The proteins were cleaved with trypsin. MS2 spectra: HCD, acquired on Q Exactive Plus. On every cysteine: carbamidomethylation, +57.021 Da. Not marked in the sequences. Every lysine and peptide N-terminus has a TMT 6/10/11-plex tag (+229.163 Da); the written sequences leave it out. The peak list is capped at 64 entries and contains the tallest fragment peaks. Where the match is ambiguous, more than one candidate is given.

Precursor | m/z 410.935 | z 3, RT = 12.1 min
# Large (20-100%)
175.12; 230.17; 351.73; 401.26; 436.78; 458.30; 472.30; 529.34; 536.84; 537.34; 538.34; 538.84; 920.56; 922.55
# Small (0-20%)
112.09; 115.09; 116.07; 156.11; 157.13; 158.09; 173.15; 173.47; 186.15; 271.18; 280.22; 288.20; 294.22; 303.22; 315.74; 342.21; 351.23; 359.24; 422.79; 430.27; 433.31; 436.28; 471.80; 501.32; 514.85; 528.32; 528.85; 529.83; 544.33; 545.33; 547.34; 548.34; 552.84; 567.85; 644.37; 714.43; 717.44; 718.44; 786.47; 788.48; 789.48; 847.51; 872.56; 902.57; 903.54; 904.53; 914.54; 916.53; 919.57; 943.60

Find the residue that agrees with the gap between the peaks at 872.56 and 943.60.
The observed gap, 71.04, agrees with the residue mass of alanine (A), 71.04.

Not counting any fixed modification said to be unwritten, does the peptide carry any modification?
No modifications to list.

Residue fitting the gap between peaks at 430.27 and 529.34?
The two peaks differ by 99.07; this matches valine (V), residue mass 99.07.

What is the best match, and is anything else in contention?
KDVAALR
Estimated confidence: secure, 99%
Lower-ranked matches: none

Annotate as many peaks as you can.
y1 175.12, y2 288.20, y3 359.24, y4 430.27, y5 529.34, y6 644.37, b1(2+) 294.22, b2(2+) 351.73, b3(2+) 401.26, b4 872.56, b4(2+) 436.78, b5 943.60, b5(2+) 472.30, b6(2+) 528.85, y1-NH3 158.09, y2-NH3 271.18, y3-NH3 342.21, imm R-NH3 112.09, tag ion 230.17

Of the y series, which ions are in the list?
y1, y2, y3, y4, y5 and y6.

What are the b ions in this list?
b1, b2, b3, b4, b5 and b6.